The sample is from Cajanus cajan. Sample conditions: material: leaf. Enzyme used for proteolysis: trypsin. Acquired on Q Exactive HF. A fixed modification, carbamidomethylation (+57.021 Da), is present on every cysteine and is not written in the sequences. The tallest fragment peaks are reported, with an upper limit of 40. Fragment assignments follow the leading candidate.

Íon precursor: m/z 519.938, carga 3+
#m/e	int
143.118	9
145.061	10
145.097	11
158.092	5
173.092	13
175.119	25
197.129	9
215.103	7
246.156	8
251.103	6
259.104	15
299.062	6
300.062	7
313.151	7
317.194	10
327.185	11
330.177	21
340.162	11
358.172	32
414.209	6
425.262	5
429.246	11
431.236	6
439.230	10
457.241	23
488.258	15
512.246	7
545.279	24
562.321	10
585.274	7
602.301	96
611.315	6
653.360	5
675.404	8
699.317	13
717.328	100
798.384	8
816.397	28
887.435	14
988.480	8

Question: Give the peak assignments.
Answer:
- b2, 145.061
- internal-TA-CO, 145.097
- y1-NH3, 158.092
- internal-TA, 173.092
- y1, 175.119
- internal-VD, 215.103
- y2, 246.156
- b4, 259.104
- y3, 317.194
- a5, 330.177
- b5-H2O, 340.162
- b5, 358.172
- y4-NH3, 414.209
- a6, 429.246
- y4, 431.236
- b6-H2O, 439.230
- b6, 457.241
- y5, 488.258
- y6, 545.279
- y7-NH3, 585.274
- y7, 602.301
- b8-H2O, 653.360
- y8-H2O, 699.317
- y8, 717.328
- y9-H2O, 798.384
- y9, 816.397
- y10, 887.435
- y11, 988.480

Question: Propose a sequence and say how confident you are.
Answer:
- SGGGVVITAVDGGGNAAR, 0.99

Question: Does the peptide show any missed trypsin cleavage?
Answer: Zero missed sites.

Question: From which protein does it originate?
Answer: Rubredoxin-like domain-containing protein (KK1_025421, A0A151SD52), residues 106 to 123.

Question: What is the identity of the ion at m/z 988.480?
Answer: The ion at m/z 988.480 is y11, corresponding to the last 11 residues (TAVDGGGNAAR), charge 1+.

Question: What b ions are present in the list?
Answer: b2, b4, b5 and b6.